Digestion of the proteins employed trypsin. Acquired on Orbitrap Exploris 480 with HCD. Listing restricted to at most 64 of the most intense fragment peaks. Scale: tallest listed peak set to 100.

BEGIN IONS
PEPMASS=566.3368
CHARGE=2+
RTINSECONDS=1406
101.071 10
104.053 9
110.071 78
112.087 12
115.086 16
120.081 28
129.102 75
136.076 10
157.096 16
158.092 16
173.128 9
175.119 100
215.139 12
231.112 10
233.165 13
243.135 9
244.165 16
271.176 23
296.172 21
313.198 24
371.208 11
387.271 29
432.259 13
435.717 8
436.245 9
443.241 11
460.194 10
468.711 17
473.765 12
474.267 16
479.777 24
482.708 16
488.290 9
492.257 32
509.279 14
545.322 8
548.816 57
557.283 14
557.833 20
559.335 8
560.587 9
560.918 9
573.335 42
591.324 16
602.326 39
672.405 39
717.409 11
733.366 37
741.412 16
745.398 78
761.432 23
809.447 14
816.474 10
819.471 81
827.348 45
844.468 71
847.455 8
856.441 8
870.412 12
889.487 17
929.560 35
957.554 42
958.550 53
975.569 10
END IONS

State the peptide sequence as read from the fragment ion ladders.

A precursor at m/z 566.3368 with charge 2+ means a neutral mass of 1130.659 Da.

We read the y series from the C-terminus, starting from water plus a proton (19.018):
y1 175.119: +156.101 = R
y3 387.271: +212.152 = possibly L/I + V (order not shown)
y(n) 573.335: +186.064 = possibly W, or A + D, or E + G (order not shown)
y(n) 672.405: +99.070 = V
y(n) 819.471: +147.066 = F
y(n) 975.569: +156.098 = R
Spacing between the final y ion and MH+: 156.10 = possibly R, or G + V (order not shown)

b-ion ladder, read starting at the N-terminus, from a single proton (1.007):
b(n) 157.096: +156.089 = possibly R, or G + V (order not shown)
b(n) 313.198: +156.102 = R
b(n) 559.335: +246.137 = possibly F + V (order not shown)
b(n) 745.398: +186.063 = possibly W, or A + D, or E + G (order not shown)
b(n) 844.468: +99.070 = V
b(n) 957.554: +113.086 = L/I
From the last b ion to the whole peptide (MH+ - H2O): 156.10 = R

From these steps alone: [gap 156.089]RFV[gap 186.063]VLR. L = Leu or Ile.

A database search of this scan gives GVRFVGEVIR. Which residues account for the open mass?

Gap 156.089 -> GV (156.090)
Gap 186.063 -> GE (186.064)
Calculated mass 1130.656 Da; observed 1130.659 Da.

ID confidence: 0.99
Fragment matches: {"112.09": "imm. R-17", "120.08": "imm. F", "129.10": "a2", "157.10": "b2", "158.09": "y1-17", "175.12": "y1", "271.18": "y2-17", "296.17": "b3-17", "313.20": "b3", "387.27": "y3", "443.24": "b4-17", "479.78": "y8-17^2", "488.29": "y8^2", "559.34": "b5", "573.34": "y5", "672.41": "y6", "745.40": "b7", "816.47": "a8", "819.47": "y7", "844.47": "b8", "929.56": "a9", "957.55": "b9", "958.55": "y8-17", "975.57": "y8"}
Probably co-isolated: YRMDFNHMQEAVR, charge 3, m/z 566.26; its peaks: y4 474.27, y5 602.33, y6 733.37, b6 827.35